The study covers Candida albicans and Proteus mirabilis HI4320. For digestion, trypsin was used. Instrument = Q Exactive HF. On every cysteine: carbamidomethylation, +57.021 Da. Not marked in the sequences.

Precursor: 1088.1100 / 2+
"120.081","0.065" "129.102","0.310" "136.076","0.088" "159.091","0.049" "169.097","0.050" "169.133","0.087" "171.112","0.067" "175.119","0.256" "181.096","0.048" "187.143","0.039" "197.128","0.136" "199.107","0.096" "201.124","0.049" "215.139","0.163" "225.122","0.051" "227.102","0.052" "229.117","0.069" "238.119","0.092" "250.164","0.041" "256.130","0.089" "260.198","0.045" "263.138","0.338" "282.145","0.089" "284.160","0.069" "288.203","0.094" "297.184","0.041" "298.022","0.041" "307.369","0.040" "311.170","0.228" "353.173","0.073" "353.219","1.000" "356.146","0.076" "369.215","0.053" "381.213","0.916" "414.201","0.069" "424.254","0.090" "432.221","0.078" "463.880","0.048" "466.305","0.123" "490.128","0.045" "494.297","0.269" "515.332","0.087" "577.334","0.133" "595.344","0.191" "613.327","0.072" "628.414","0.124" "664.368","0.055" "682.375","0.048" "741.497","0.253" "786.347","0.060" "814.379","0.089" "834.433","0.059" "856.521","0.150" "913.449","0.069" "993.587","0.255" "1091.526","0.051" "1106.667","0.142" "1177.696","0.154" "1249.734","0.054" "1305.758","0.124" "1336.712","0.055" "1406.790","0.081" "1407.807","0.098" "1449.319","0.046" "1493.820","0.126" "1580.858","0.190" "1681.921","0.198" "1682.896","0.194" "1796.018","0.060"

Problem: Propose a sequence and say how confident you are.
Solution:
1) [Gln->pyro-Glu]-QIGVITSSTGAALHDILNILR	99%

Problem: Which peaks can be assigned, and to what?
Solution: {"internal-IG": 171.112, "y1": 175.119, "internal-IT-CO": 187.143, "a2": 197.128, "internal-DI-CO": 201.124, "internal-IT": 215.139, "b2": 225.122, "internal-DI": 229.117, "b3": 282.145, "y2": 288.203, "a4": 353.219, "b4": 381.213, "a5": 466.305, "b5": 494.297, "y4": 515.332, "b6-H2O": 577.334, "b6": 595.344, "y5": 628.414, "b7-H2O": 664.368, "b7": 682.375, "y6": 741.497, "y7": 856.521, "y8": 993.587, "y9": 1106.667, "y10": 1177.696, "y12": 1305.758, "y16": 1681.921}

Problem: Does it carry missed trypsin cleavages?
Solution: The peptide contains none.

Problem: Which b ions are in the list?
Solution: b2, b3, b4, b5, b6 and b7.

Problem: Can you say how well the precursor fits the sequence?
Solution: Error in ppm: -0.2 (calculated m/z 1088.1102).